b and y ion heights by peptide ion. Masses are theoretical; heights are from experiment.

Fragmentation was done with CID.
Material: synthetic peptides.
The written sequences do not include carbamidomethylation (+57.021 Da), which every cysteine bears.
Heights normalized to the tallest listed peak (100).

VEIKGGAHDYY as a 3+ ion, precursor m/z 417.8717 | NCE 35
<pre>
182.081|14 "y1"
229.118|16 "b2"
342.202|2 "b3"
345.145|5 "y2"
396.722|4 "b8++"
454.235|25 "b9++"
455.706|2 "y8++"
512.248|100 "y9++"
535.767|58 "b10++"
576.770|46 "y10++"
782.310|2 "y7"
</pre>

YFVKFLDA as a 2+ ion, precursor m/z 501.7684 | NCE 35
<pre>
205.082|8 "y2"
311.139|47 "b2"
318.166|2 "y3"
346.703|1 "y6++"
399.731|1 "b6++"
410.207|11 "b3"
420.237|22 "y7++"
457.245|30 "b7++"
465.234|8 "y4"
593.329|20 "y5"
685.371|10 "b5"
692.398|100 "y6"
798.455|19 "b6"
839.466|10 "y7"
913.482|8 "b7"
</pre>

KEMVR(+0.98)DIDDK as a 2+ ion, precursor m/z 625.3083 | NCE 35
<pre>
258.145|4 "b2"
262.140|51 "y2"
377.167|6 "y3"
389.185|4 "b3"
488.254|8 "b4"
490.251|38 "y4"
605.278|100 "y5"
645.339|1 "b5"
760.366|23 "b6"
762.363|7 "y6"
861.431|6 "y7"
873.450|4 "b7"
988.477|59 "b8"
992.472|13 "y8"
1103.504|13 "b9"
1121.514|23 "y9"
</pre>

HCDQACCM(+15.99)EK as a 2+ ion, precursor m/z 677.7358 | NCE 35
<pre>
276.155|12 "y2"
298.097|54 "b2"
413.124|40 "b3"
423.191|4 "y3"
466.644|1 "b7++"
471.678|1 "y7++"
541.182|16 "b4"
583.221|19 "y4"
604.683|2 "b9++"
609.206|65 "y9++"
612.219|35 "b5"
743.252|31 "y5"
772.250|27 "b6"
814.289|35 "y6"
932.281|13 "b7"
942.348|58 "y7"
1057.375|100 "y8"
1079.316|14 "b8"
1208.359|24 "b9"
1217.405|61 "y9"
</pre>

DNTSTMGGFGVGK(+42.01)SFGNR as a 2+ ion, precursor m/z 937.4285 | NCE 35
<pre>
331.125|1 "b3"
346.183|9 "y3"
418.157|1 "b4"
493.252|15 "y4"
519.205|2 "b5"
555.788|1 "y10++"
580.284|52 "y5"
650.245|7 "b6"
678.330|3 "y13++"
691.306|2 "b14++"
707.266|5 "b7"
728.854|6 "y14++"
750.389|14 "y6"
764.288|3 "b8"
772.370|20 "y15++"
793.351|1 "b16++"
807.411|100 "y7"
822.894|15 "y16++"
850.373|3 "b17++"
879.915|6 "y17++"
906.479|27 "y8"
911.356|22 "b9"
963.501|71 "y9"
968.378|5 "b10"
1067.446|24 "b11"
1110.569|19 "y10"
1124.468|4 "b12"
1167.591|31 "y11"
1224.612|73 "y12"
1294.573|23 "b13"
1355.652|23 "y13"
1381.605|7 "b14"
1456.700|10 "y14"
1528.674|7 "b15"
1543.732|4 "y15"
1585.695|2 "b16"
1699.738|6 "b17"
</pre>

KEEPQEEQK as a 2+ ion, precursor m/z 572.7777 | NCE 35
<pre>
242.624|2 "b4++"
258.145|26 "b2"
275.171|10 "y2"
306.653|7 "b5++"
331.161|4 "y5++"
371.174|6 "b6++"
379.688|6 "y6++"
387.187|30 "b3"
404.214|10 "y3"
444.209|16 "y7++"
499.725|6 "b8++"
508.730|20 "y8++"
533.257|50 "y4"
612.299|17 "b5"
661.315|11 "y5"
741.341|27 "b6"
758.368|100 "y6"
870.384|46 "b7"
887.411|51 "y7"
998.443|25 "b8"
1016.453|62 "y8"
</pre>

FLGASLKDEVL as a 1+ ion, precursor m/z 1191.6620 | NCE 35
<pre>
589.334|3 "b6"
603.335|6 "y5"
716.419|3 "y6"
717.429|5 "b7"
803.451|4 "y7"
832.456|9 "b8"
931.509|7 "y9"
961.499|29 "b9"
1060.567|100 "b10"
</pre>

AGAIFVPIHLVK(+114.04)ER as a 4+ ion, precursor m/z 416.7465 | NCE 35
<pre>
200.103|1 "b3"
313.187|3 "b4"
369.221|71 "y8+++"
402.244|7 "y9+++"
448.259|1 "y6++"
451.266|6 "y10+++"
460.255|38 "b5"
488.961|6 "y11+++"
504.801|1 "y7++"
512.640|4 "y12+++"
531.647|3 "y13+++"
553.327|100 "y8++"
559.324|8 "b6"
559.840|3 "b11++"
602.862|3 "y9++"
676.396|4 "y10++"
</pre>

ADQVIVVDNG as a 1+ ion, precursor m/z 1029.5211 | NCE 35
<pre>
315.130|1 "b3"
414.198|6 "b4"
503.246|7 "y5"
527.282|18 "b5"
616.330|6 "y6"
626.351|67 "b6"
715.398|2 "y7"
725.419|100 "b7"
840.446|26 "b8"
843.457|4 "y8"
954.489|51 "b9"
958.484|1 "y9"
</pre>

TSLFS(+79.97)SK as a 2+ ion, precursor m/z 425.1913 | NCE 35
<pre>
147.113|6 "y1"
189.087|47 "b2"
234.145|2 "y2"
274.609|1 "y4++"
302.171|16 "b3"
331.151|48 "y5++"
374.667|5 "y6++"
401.143|23 "y3"
449.239|14 "b4"
548.212|66 "y4"
661.296|100 "y5"
703.270|4 "b6"
748.328|5 "y6"
</pre>

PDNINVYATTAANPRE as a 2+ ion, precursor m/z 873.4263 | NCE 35
<pre>
304.162|1 "y2"
327.130|3 "b3"
401.214|23 "y3"
440.214|3 "b4"
515.257|21 "y4"
554.257|5 "b5"
586.294|18 "y5"
596.801|2 "y11++"
653.325|16 "b6"
657.331|20 "y6"
710.365|2 "y13++"
758.379|28 "y7"
767.386|2 "y14++"
799.900|31 "b15++"
816.389|27 "b7"
824.900|4 "y15++"
859.427|28 "y8"
887.426|4 "b8"
930.464|46 "y9"
988.473|2 "b9"
1089.521|2 "b10"
1093.527|100 "y10"
1160.558|3 "b11"
1192.596|16 "y11"
1231.595|5 "b12"
1306.639|8 "y12"
1345.638|11 "b13"
</pre>